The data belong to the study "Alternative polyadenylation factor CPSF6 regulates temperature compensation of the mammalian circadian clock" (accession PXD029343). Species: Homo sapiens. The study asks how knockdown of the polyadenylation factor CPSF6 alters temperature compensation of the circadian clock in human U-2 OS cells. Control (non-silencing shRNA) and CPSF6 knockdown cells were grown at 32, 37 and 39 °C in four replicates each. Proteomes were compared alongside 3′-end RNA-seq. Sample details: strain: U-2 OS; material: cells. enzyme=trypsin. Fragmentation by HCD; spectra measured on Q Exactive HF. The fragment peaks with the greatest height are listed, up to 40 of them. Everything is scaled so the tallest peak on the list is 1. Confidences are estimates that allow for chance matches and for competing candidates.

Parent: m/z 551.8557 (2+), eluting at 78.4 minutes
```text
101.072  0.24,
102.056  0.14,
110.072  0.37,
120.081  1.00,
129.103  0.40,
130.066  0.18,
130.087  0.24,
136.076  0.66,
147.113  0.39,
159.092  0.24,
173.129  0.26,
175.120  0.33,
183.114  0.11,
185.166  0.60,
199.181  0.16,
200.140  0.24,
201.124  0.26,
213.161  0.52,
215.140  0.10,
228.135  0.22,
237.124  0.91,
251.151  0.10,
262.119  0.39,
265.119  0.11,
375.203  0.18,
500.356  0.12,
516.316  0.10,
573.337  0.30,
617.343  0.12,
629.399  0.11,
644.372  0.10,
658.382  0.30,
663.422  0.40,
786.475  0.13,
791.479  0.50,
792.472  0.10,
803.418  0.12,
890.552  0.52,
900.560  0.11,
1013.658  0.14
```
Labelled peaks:
175.12,y1 +R
500.36,y4 +LVL
663.42,y5 +Y
791.48,y6 +Q
890.55,y7 +V
213.16,b2 +VL
185.17,a2
101.07,imm. Q
136.08,imm. Y
Proposed peptides: {"VLVQYLVLR": "99%"}
PTMs: none; Chemical formula: C53H91N13O12; Calculated mass: 1101.6910 Da; Mass error: +5.3 ppm; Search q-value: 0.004; From protein: Putative peptidyl-tRNA hydrolase PTRHD1 (PTRHD1, Q6GMV3); Residues: 24-32; Species: Homo sapiens; Neutral mass: 1101.697 Da; Residues whose order the peaks leave open: V1-L2, L6-L8